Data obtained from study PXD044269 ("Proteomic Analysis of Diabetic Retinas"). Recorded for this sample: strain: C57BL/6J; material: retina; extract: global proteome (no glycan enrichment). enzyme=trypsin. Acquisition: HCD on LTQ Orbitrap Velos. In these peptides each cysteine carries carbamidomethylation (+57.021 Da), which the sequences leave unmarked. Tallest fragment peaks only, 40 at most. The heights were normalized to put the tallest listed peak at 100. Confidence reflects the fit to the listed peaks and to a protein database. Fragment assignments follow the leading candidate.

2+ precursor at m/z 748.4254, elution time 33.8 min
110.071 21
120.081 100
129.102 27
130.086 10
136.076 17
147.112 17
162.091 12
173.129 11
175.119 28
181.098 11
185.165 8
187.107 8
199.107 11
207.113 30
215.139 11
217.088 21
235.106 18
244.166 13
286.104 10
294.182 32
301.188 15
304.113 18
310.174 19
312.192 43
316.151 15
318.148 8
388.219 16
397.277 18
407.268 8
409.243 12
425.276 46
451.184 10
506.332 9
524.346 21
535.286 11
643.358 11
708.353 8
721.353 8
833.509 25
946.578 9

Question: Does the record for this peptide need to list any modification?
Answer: No modifications to list.

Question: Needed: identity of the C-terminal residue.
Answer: Lysine [K].

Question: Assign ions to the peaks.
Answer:
120.081	imm(F)
425.276	LPTL internal
312.192	LPT internal
294.182	LPT-H2O internal
207.113	a2
129.102	y1-H2O
833.509	y7
310.174	y2
304.113	STD internal
235.106	b2
136.076	imm(Y)
147.112	y1
316.151	TDV internal
409.243	y3
451.184	b4
130.086	y1-NH3
286.104	STD-H2O internal

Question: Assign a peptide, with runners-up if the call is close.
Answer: FSTDVLPTLLVYK
Match confidence: 99%
Could also be: n/a

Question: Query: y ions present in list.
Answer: y1, y2, y3 and y7.